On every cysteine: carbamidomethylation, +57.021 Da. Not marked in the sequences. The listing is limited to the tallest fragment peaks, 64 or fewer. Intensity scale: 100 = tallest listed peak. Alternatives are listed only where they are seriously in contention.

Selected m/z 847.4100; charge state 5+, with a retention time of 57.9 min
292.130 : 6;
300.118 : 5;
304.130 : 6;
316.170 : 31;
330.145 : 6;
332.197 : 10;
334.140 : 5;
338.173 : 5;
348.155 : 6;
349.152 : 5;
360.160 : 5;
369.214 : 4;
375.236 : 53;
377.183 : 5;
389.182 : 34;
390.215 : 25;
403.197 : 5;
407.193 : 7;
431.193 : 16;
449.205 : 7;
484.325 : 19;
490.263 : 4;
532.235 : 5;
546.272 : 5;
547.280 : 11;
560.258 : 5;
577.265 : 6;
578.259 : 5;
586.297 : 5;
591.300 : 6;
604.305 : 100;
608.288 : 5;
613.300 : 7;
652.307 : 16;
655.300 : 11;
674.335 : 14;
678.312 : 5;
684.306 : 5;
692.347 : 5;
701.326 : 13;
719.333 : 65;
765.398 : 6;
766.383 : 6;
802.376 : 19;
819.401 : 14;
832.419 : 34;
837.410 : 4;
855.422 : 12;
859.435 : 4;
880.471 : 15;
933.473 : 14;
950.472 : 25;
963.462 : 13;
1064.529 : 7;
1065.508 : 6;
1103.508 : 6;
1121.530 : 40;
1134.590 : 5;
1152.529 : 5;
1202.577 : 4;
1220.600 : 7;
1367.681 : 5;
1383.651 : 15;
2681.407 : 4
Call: MALFQTPSYTQPYQGSSVTLSTEAFLYVGTMLDGGDLSR picked at isotope +1
Confidence: 60%
Also possible: MALFQTPSYTQ(deam)PYQGSSVTLSTEAFLYVGTMLDGGDLSR (15%); MALFQTPSYTQPYQ(deam)GSSVTLSTEAFLYVGTMLDGGDLSR (15%)
From protein: Uromodulin (UMOD, P07911)
Protein positions: 460-498
Neutral mass: 4232.014 Da (M+1 peak)
Peak labels under the best match: internal-YQ (292.130); b3 (316.170); internal-PSY-18 (330.145); internal-ALF (332.197); internal-PSY (348.155); internal-YQG (349.152); internal-MLD (360.160); y3 (375.236); internal-FQT (377.183); internal-QPY (389.182); internal-TPSY (449.205); y4 (490.263); y5 (547.280); internal-PSYTQ (577.265); y6-18 (586.297); b5 (591.300); y6 (604.305); b6-18 (674.335); b6 (692.347); y7-18 (701.326); y7 (719.333); y8 (832.419); y9 (963.462); y20-17^2 (1064.529); y11-18 (1103.508); y11 (1121.530); y12-18 (1202.577); y12 (1220.600); y13 (1383.651)

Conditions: The sample material stems from Homo sapiens. Sample details: material: urinary exosomes. Digestion was done with trypsin. Ions fragmented via HCD.